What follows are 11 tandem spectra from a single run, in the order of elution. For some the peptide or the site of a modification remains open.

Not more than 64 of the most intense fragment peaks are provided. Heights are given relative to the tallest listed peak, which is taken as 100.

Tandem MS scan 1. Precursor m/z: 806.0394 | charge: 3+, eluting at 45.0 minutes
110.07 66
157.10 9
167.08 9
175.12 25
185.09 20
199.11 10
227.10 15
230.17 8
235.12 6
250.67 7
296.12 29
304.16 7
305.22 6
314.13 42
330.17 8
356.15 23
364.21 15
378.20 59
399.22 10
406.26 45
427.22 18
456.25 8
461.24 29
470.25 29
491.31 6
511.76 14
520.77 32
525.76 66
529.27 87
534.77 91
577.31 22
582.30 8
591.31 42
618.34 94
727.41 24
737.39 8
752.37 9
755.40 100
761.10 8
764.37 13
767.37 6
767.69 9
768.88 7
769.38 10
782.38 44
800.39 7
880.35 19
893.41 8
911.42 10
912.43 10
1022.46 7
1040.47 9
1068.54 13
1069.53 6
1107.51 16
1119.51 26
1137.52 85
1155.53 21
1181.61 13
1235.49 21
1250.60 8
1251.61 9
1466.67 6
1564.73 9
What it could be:
1) [+304.2071]-TPDHPSELPEEPSS[+79.9663]PQER (strong)
2) [+304.2071]-TPDHPSELPEEPS[+79.9663]SPQER (very weak)
The fragments leave the site open.
Elemental formula: C93[13C]7H156N25[15N]2O40P; Precursor mass error: +2.0 ppm; Bond coverage: 10 of 17
Peak annotations for the first candidate: 110.07 is imm H | 157.10 is int PS-CO | 167.08 is int PS-H2O | 175.12 is y1 | 185.09 is int PS | 199.11 is int PE-CO | 227.10 is int PE | 235.12 is int HP | 296.12 is int PSE-H2O | 304.16 is y2 | 305.22 is intact tag | 314.13 is int PSE | 330.17 is int SEL | 356.15 is int PEE | 378.20 is b4++ | 406.26 is b1 | 427.22 is int PSEL | 461.24 is b6-H2O++ | 470.25 is b6++ | 525.76 is b7-H2O++ | 529.27 is y4 | 534.77 is b7++ | 582.30 is b8-H2O++ | 591.31 is b8++ | 618.34 is b3 | 727.41 is a4 | 737.39 is b4-H2O | 755.40 is b4 | 768.88 is b11++ | 769.38 is b11++ iso1 | 782.38 is y7-H3PO4 | 880.35 is y7 | 911.42 is y8-H3PO4 | 912.43 is y8-H3PO4 iso1 | 1040.47 is y9-H3PO4 | 1137.52 is y10-H3PO4 | 1181.61 is b8 | 1235.49 is y10 | 1250.60 is y11-H3PO4 | 1251.61 is y11-H3PO4 iso1 | 1466.67 is y13-H3PO4

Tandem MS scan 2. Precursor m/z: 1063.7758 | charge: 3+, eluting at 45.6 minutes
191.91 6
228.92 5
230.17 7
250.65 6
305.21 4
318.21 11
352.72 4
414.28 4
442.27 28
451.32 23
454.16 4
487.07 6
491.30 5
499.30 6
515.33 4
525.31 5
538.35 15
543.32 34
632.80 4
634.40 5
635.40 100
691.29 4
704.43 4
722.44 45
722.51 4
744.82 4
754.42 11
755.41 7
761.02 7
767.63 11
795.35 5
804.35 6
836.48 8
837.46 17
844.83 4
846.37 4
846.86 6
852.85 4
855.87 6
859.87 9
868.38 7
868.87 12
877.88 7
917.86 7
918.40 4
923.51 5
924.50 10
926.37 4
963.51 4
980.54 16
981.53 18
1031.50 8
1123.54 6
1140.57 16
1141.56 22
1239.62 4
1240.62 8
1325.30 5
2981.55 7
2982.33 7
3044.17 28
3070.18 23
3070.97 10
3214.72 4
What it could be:
1) [+304.2071]-HTPNTS[+79.9663]DNEGS[+79.9663]DTEVC[+57.0215]GSNSPSK[+304.2071] selected as M+1 (very weak)
2) [+304.2071]-HTPNTS[+79.9663]DNEGS[+79.9663]DTEVC[+57.0215]GSN[+0.9840]SPSK[+304.2071] (very weak)
3) [+304.2071]-HTPNT[+79.9663]SDNEGS[+79.9663]DTEVC[+57.0215]GSNSPSK[+304.2071] selected as M+1 (very weak)
4) [+304.2071]-HTPNTS[+79.9663]DNEGSDT[+79.9663]EVC[+57.0215]GSNSPSK[+304.2071] selected as M+1 (very weak)
Peak annotations for the first candidate: 305.21 is intact tag | 318.21 is y3++ | 352.72 is y4-H2O++ | 414.28 is a1 | 442.27 is b1 | 451.32 is y1 | 515.33 is a2 | 525.31 is b2-H2O | 538.35 is y2 | 543.32 is b2 | 635.40 is y3 | 704.43 is y4-H2O | 722.44 is y4 | 754.42 is b4 | 836.48 is y5 | 923.51 is y6 | 926.37 is b14-H3PO4++ | 963.51 is y7-NH3 | 980.54 is y7 | 1123.54 is y8-NH3 | 1140.57 is y8 | 1239.62 is y9 | 1240.62 is y9 iso1

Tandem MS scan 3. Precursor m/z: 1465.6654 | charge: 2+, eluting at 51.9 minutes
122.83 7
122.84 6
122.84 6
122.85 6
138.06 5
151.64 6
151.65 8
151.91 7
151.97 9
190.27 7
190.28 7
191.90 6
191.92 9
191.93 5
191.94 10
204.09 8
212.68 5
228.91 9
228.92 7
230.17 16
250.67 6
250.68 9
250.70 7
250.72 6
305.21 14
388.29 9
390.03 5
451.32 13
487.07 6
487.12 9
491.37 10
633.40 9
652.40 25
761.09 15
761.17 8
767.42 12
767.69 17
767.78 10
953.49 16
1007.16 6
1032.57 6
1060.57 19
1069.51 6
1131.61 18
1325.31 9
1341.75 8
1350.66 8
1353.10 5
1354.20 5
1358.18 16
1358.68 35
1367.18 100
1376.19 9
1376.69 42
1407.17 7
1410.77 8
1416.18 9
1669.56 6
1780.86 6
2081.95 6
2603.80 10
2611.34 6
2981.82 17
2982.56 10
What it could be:
1) [+304.2071]-TARPNSEAPLS[+79.9663]GS[+79.9663]EDADDSNK[+304.2071] selected as M+1 (strong)
Elemental formula: C101[13C]14H189N29[15N]4O51P2; Bond coverage: 8 of 20; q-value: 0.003
Peak annotations: 305.21 is intact tag | 451.32 is y1 | 633.40 is b3 | 652.40 is y3 | 767.42 is y4 | 953.49 is y6 | 1032.57 is a7 | 1060.57 is b7 | 1131.61 is b8 | 1341.75 is b10 | 1410.77 is b11-H3PO4 | 1416.18 is p-H3PO4++

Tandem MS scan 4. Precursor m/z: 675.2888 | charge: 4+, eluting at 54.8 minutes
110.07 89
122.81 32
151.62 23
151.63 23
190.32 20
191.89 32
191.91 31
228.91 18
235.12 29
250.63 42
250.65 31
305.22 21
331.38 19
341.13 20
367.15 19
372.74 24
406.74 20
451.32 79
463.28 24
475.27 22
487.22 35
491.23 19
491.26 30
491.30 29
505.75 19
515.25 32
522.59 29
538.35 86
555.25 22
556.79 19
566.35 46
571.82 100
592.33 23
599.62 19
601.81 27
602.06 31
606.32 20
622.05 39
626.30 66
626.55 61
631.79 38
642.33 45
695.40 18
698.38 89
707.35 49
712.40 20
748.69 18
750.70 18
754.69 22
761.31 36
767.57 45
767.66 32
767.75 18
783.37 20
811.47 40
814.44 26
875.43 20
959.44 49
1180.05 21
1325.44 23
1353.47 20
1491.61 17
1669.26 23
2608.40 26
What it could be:
1) [+304.2071]-GTEDGS[+79.9663]GS[+79.9663]PHS[+79.9663]PPHLC[+57.0215]SK[+304.2071] (strong)
Elemental formula: C91[13C]14H169N26[15N]4O44P3S; Precursor mass error: +2.5 ppm; Bond coverage: 9 of 17; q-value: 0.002
Peak annotations: 110.07 is imm H | 305.22 is intact tag | 451.32 is y1 | 463.28 is b2 | 515.25 is y10+++ | 538.35 is y2 | 571.82 is y7++ | 592.33 is b3 | 698.38 is y3 | 707.35 is b4 | 811.47 is y4

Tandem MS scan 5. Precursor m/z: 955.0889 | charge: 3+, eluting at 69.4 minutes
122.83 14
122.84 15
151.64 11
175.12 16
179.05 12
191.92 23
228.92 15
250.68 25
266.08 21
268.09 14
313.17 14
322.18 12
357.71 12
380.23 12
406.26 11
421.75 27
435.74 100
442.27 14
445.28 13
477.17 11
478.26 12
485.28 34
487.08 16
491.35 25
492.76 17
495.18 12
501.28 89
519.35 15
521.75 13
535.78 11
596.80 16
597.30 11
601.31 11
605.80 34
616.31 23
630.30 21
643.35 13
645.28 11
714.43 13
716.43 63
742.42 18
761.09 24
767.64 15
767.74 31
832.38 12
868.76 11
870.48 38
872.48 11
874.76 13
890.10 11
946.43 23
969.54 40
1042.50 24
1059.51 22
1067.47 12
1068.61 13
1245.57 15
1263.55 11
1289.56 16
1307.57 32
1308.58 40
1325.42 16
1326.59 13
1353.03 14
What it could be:
1) [+304.2071]-HGGSVQVVS[+79.9663]S[+79.9663]TN[+0.9840]GELNTDDPTAGR (weak)
2) [+304.2071]-HGGSVQVVS[+79.9663]S[+79.9663]TNGELNTDDPTAGR selected as M+1 (very weak)
3) [+304.2071]-HGGSVQVVSS[+79.9663]T[+79.9663]NGELNTDDPTAGR selected as M+1 (very weak)
4) [+304.2071]-HGGSVQVVS[+79.9663]ST[+79.9663]NGELNTDDPTAGR selected as M+1 (very weak)
Peak annotations for the first candidate: 175.12 is y1 | 313.17 is b4-H2O++ | 322.18 is b4++ | 435.74 is b6++ | 442.27 is b1 | 485.28 is b7++ | 501.28 is y5 | 616.31 is y6 | 643.35 is b4 | 714.43 is a5 | 742.42 is b5 | 832.38 is y8 | 870.48 is b6 | 946.43 is y9 | 969.54 is b7 | 1059.51 is y10 | 1068.61 is b8 | 1245.57 is y12

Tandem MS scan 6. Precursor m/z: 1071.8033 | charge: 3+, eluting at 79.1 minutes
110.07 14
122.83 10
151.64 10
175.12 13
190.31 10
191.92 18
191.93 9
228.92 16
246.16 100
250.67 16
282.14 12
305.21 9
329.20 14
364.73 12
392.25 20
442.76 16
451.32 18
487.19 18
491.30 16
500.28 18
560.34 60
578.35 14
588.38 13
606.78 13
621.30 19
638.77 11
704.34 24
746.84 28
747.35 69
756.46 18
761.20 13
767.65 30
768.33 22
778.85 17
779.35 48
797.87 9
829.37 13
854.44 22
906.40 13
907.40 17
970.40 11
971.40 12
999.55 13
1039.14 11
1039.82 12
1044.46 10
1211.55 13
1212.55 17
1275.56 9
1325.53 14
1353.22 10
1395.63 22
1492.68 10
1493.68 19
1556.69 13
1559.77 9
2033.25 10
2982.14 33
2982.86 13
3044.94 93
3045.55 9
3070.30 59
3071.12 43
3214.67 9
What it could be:
1) [+304.2071]-SVS[+79.9663]PVQDLDDDTPPSPAHSDM[+15.9949]PYDAR selected as M+1 (strong)
Elemental formula: C126[13C]7H204N33[15N]2O53PS; Bond coverage: 10 of 25; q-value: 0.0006
Peak annotations: 110.07 is imm H | 175.12 is y1 | 246.16 is y2 | 282.14 is int PPS | 305.21 is intact tag | 392.25 is b1 | 560.34 is b3-H3PO4 | 621.30 is y5 | 704.34 is y6-CH4SO | 746.84 is y14-CH4SO++ | 747.35 is y14-CH4SO++ iso1 | 756.46 is b5-H3PO4 | 768.33 is y6 | 778.85 is y14++ | 779.35 is y14++ iso1 | 829.37 is y15++ | 854.44 is b5 | 906.40 is y8-CH4SO | 907.40 is y8-CH4SO iso1 | 970.40 is y8 | 971.40 is y8 iso1 | 999.55 is b7-H3PO4 | 1211.55 is y11-CH4SO | 1212.55 is y11-CH4SO iso1 | 1275.56 is y11 | 1395.63 is y13-CH4SO | 1492.68 is y14-CH4SO | 1493.68 is y14-CH4SO iso1 | 1556.69 is y14

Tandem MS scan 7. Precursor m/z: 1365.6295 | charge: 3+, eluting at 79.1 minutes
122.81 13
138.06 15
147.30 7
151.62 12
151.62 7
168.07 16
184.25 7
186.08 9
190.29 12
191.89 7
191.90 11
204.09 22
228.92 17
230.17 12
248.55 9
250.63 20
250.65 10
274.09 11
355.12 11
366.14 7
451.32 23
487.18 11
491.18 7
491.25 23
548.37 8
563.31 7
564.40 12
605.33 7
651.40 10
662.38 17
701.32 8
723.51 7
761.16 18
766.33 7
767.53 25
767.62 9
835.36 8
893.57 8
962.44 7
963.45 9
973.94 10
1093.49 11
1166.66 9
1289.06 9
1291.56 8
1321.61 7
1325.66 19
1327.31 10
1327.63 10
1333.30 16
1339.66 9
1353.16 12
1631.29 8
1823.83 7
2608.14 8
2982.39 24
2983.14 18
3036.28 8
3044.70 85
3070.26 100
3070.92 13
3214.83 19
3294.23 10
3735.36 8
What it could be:
1) [+304.2071]-GQDNQDSSHQESSLQQEAGEDSVS[+79.9663]SGETVELK[+304.2071] selected as M+1 (very weak)
2) [+304.2071]-GQDNQDSSHQESSLQQEAGEDS[+79.9663]VSSGETVELK[+304.2071] selected as M+1 (very weak)
3) [+304.2071]-GQDNQDSSHQES[+79.9663]SLQQEAGEDSVSSGETVELK[+304.2071] selected as M+1 (very weak)
4) [+304.2071]-GQDNQDSSHQESS[+79.9663]LQQEAGEDSVSSGETVELK[+304.2071] selected as M+1 (very weak)
The fragments leave the site open.
Peak annotations for the first candidate: 451.32 is y1 | 564.40 is y2 | 605.33 is b3 | 701.32 is b10++ | 893.57 is y5 | 962.44 is b6 | 963.45 is b6 iso1 | 1093.49 is b17-NH3++ | 1166.66 is y8

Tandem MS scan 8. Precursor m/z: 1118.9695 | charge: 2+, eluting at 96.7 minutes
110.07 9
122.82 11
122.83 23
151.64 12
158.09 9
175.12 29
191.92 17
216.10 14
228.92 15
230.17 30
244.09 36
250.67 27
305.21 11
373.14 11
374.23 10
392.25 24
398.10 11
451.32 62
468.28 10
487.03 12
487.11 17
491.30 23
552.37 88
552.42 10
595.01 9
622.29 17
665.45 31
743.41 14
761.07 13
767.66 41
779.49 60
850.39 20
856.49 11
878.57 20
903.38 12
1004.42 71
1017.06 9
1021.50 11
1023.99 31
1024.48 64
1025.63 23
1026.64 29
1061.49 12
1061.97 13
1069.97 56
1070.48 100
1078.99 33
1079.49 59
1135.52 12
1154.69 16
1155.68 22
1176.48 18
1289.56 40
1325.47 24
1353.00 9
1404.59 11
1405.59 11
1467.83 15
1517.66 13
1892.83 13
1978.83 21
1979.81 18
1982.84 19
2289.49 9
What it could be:
1) [+304.2071]-SC[+57.0215]S[+79.9663]LDLGDTGGC[+57.0215]YGYAR selected as M+1 (strong)
2) [+304.2071]-S[+79.9663]C[+57.0215]SLDLGDTGGC[+57.0215]YGYAR selected as M+1 (very weak)
The fragments leave the site open.
Elemental formula: C83[13C]7H140N23[15N]2O35PS2; Bond coverage: 8 of 16; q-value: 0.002
Peak annotations for the first candidate: 158.09 is y1-NH3 | 175.12 is y1 | 305.21 is intact tag | 392.25 is b1 | 903.38 is y8 | 1004.42 is y9 | 1176.48 is y11 | 1289.56 is y12 | 1404.59 is y13 | 1405.59 is y13 iso1 | 1517.66 is y14 | 1892.83 is b15-H3PO4

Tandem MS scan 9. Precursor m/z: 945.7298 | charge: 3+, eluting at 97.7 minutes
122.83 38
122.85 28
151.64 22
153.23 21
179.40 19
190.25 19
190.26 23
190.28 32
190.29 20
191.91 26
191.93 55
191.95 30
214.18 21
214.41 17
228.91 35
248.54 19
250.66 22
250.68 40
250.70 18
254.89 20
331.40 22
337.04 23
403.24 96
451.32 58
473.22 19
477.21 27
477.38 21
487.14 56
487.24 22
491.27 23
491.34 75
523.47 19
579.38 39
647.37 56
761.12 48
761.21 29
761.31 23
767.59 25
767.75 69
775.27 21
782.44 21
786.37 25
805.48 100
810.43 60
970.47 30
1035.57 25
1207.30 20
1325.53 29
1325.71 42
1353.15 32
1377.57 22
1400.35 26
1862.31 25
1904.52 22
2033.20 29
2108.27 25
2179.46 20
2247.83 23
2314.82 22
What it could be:
1) [+304.2071]-SSPAYC[+57.0215]TS[+79.9663]S[+79.9663]S[+79.9663]DITEPEQK[+304.2071] (very weak)
2) [+304.2071]-SSPAYC[+57.0215]T[+79.9663]S[+79.9663]S[+79.9663]SDITEPEQK[+304.2071] (very weak)
3) [+304.2071]-SSPAYC[+57.0215]T[+79.9663]S[+79.9663]SS[+79.9663]DITEPEQK[+304.2071] (very weak)
4) [+304.2071]-SSPAYC[+57.0215]T[+79.9663]SS[+79.9663]S[+79.9663]DITEPEQK[+304.2071] (very weak)
The fragments leave the site open.
Peak annotations for the first candidate: 403.24 is y4++ | 451.32 is y1 | 579.38 is y2 | 647.37 is b4 | 782.44 is a5 | 805.48 is y4 | 810.43 is b5 | 970.47 is b6 | 1035.57 is y6

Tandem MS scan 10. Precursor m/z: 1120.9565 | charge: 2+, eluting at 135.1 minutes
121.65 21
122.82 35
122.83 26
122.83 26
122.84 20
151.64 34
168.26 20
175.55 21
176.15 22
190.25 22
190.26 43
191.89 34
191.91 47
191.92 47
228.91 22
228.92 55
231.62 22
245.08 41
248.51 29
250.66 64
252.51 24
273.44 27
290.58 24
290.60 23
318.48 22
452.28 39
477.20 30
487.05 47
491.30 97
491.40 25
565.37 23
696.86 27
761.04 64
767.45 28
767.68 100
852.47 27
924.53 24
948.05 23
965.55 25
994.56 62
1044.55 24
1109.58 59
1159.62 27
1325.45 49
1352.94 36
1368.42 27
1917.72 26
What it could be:
1) [+304.2071]-FLESAAADVS[+79.9663]DEDEDED (moderate)
Peak annotations: 245.08 is y2-H2O | 452.28 is b1 | 565.37 is b2 | 852.47 is b5 | 994.56 is b7 | 1109.58 is b8

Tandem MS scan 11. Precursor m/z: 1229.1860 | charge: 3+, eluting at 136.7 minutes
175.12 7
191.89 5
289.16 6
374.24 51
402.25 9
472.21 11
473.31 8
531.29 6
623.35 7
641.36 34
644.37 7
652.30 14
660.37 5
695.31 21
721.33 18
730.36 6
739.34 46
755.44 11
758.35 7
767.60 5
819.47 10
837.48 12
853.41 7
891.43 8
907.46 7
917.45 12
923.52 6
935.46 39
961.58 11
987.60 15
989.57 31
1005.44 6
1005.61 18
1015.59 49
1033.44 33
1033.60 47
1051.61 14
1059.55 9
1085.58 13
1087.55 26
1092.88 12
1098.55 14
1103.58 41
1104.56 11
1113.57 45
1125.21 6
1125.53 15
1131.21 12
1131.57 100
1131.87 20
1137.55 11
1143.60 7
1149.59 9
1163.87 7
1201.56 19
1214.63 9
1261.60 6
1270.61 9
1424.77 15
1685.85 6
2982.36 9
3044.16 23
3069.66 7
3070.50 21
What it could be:
1) [+304.2071]-S[+79.9663]VVNS[+79.9663]PHHS[+79.9663]TQS[+79.9663]DTC[+57.0215]PLAQEEILEINR (weak)
2) [+304.2071]-S[+79.9663]VVNS[+79.9663]PHHS[+79.9663]T[+79.9663]QSDTC[+57.0215]PLAQEEILEINR (very weak)
3) [+304.2071]-S[+79.9663]VVNS[+79.9663]PHHST[+79.9663]QS[+79.9663]DTC[+57.0215]PLAQEEILEINR (very weak)
The fragments leave the site open.
Peak annotations for the first candidate: 175.12 is y1 | 289.16 is y2 | 402.25 is y3 | 472.21 is b1 | 473.31 is b2-H3PO4 | 531.29 is y4 | 644.37 is y5 | 853.41 is b5-H3PO4 | 935.46 is y16-H3PO4++ | 1143.60 is y9 | 1214.63 is y10 | 1424.77 is y12 | 1685.85 is y14

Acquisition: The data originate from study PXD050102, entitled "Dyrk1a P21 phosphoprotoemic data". This sample is of Mus musculus origin. Sample conditions: material: whole brain; time: postnatal day 21; extract: phosphopeptide immunoaffinity enrichment. Digestion: trypsin. Fragmentation was carried out by HCD, with Orbitrap Fusion as the instrument.